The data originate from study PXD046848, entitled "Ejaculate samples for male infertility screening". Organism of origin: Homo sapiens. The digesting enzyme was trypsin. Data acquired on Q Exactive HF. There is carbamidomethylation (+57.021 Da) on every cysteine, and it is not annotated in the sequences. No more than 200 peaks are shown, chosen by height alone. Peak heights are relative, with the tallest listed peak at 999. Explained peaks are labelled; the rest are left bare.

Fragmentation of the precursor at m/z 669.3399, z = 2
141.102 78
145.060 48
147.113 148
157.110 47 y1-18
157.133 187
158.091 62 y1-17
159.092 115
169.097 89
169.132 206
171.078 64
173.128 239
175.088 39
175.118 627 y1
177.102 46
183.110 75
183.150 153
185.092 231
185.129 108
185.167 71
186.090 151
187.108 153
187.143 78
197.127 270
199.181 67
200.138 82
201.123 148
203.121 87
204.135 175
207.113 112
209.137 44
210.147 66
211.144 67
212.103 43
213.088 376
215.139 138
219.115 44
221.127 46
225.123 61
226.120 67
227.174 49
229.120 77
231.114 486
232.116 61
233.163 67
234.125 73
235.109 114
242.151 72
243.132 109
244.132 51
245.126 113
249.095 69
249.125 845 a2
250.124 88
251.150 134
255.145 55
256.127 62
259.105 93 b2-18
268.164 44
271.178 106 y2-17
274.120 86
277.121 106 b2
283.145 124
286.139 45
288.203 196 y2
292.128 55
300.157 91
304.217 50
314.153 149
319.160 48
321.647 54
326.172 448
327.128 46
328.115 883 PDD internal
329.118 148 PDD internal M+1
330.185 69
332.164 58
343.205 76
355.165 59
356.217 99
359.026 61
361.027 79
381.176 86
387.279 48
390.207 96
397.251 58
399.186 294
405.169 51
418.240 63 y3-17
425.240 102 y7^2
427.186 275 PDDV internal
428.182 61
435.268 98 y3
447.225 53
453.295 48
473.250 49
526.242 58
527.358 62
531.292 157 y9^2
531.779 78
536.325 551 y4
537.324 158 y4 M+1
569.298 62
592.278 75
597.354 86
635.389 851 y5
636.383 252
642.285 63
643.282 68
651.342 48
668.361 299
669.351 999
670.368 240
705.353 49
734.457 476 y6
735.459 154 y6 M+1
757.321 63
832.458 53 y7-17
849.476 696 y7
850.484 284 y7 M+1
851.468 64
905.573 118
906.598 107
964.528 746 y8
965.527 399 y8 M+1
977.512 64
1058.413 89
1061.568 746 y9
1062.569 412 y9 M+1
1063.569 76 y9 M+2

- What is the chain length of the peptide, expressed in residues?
  11 residues.

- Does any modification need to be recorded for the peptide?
  No, nothing to report.

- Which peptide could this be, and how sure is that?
  EFPDDVVTFIR
Confidence: 99%
Could also be: -
Likely co-fragmented peptide: LADFALLCLDGK [z=2] - y1 147.113, b2 185.129, y2 204.135, b3 300.157, y3 319.160, b4 447.225, y5 592.278